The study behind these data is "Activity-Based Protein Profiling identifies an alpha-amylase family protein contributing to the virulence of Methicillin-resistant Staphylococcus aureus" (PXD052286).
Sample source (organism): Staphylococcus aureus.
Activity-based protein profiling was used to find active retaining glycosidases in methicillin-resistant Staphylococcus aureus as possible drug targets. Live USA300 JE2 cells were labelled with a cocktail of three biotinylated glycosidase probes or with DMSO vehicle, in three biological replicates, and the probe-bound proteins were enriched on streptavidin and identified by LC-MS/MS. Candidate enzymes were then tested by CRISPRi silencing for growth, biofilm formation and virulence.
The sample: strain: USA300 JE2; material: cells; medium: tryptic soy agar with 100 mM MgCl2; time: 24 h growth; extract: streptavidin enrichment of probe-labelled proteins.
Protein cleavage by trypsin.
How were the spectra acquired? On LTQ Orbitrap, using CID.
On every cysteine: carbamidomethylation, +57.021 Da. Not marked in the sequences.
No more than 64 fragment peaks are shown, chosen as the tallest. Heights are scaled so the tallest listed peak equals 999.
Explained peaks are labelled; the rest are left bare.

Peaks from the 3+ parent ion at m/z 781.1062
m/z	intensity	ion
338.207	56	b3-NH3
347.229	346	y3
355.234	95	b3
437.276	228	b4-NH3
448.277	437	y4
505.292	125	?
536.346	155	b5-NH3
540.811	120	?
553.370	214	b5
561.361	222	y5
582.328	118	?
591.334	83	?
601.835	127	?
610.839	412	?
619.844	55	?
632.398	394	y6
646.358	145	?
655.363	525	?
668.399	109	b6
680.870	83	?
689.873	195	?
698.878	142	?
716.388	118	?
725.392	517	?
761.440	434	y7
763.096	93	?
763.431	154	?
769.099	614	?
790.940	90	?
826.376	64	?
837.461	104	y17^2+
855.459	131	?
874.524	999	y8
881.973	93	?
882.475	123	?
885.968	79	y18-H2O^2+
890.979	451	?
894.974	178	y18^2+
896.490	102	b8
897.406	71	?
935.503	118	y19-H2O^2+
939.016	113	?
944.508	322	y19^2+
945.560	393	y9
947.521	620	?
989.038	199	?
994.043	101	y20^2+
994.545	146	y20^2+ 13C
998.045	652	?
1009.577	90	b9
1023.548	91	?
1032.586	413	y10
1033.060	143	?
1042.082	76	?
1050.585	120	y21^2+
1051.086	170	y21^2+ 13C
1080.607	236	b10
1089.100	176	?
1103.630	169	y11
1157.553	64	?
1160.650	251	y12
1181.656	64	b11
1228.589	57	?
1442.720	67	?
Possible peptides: {"QIIVVDPMLATGASAIEAITSLK": 0.99}
Molecular formula: C104H181N25O33S
Monoisotopic mass: 2340.2974 Da
Mass error: -0.3 ppm
Explained intensity: 49%
Protein: Uracil phosphoribosyltransferase (upp, P67395)
Protein positions: 126-148
Neutral mass: 2340.297 Da
Order not shown by the fragments: Q1-I2, P7-M8, S21-K23